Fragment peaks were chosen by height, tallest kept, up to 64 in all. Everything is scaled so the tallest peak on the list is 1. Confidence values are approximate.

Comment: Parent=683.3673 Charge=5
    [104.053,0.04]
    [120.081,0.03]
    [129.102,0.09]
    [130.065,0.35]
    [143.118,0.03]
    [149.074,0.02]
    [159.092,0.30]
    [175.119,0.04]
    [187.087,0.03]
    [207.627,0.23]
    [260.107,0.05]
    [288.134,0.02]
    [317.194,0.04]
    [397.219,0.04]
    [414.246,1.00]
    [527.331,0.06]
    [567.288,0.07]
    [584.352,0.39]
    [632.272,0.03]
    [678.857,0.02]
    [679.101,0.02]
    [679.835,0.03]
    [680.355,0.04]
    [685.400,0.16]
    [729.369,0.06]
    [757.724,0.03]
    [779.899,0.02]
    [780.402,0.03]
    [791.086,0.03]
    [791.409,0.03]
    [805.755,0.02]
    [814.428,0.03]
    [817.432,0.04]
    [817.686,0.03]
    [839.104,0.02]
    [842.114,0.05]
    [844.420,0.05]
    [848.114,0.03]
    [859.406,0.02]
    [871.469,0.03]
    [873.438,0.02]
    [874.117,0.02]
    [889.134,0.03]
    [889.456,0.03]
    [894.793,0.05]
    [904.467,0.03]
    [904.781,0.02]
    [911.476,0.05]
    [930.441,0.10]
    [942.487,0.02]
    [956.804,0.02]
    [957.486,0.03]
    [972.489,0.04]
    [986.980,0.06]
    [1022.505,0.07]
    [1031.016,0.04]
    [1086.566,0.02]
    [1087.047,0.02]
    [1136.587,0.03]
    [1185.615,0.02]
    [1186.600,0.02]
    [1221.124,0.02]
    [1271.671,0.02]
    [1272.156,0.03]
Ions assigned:
mz,ion
175.119,y(1) +R
317.194,y(3) +AA
414.246,y(4) +P
207.627,y(4)(2+)
527.331,y(5) +I
584.352,y(6) +G
685.400,y(7) +T
871.469,y(8) +W
260.107,b(2) +MQ
632.272,b(5) +KED
859.406,b(8) +GGL
972.489,b(9) +L
679.835,b(12)(2+) +KEE
729.369,b(13)(2+) +V
779.899,b(14)(2+) +T
844.420,b(15)(2+) +E
930.441,b(17)(2+) +GD
986.980,b(18)(2+) +I
1022.505,b(19)(2+) +A
757.724,b(21)(3+) +KV
1185.615,b(22)(2+) +V
1221.124,b(23)(2+) +A
814.428,b(23)(3+)
1271.671,b(24)(2+) +T
848.114,b(24)(3+)
397.219,y(4)-NH3
288.134,internal TW
104.053,imm(M)
159.092,imm(W)
780.402,b(14)(2+) iso1
Proposed sequence: MQKEDGGLLKEEVTEGDIAKVVATWTGIPAAR
Conf.: 0.90
Close rivals: none close
Formula: C149H246N40O49S
Mass error: +8.6 ppm
Matched intensity: 69%
Bonds covered: 21 of 31
Species: Akkermansia muciniphila
Measured neutral mass: 3411.800 Da

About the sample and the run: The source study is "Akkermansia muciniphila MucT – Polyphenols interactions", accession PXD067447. Origin (species): Akkermansia muciniphila ATCC BAA-835. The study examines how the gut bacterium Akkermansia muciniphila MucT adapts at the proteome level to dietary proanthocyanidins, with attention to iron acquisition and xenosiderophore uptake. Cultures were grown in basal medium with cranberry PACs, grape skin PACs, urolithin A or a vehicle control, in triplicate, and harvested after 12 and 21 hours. Recorded for this sample: strain: MucT (ATCC BAA-835); material: cells; medium: basal medium; treatment: vehicle control; time: 12 h. The sample was digested using trypsin. Instrument: Orbitrap Exploris 480, HCD.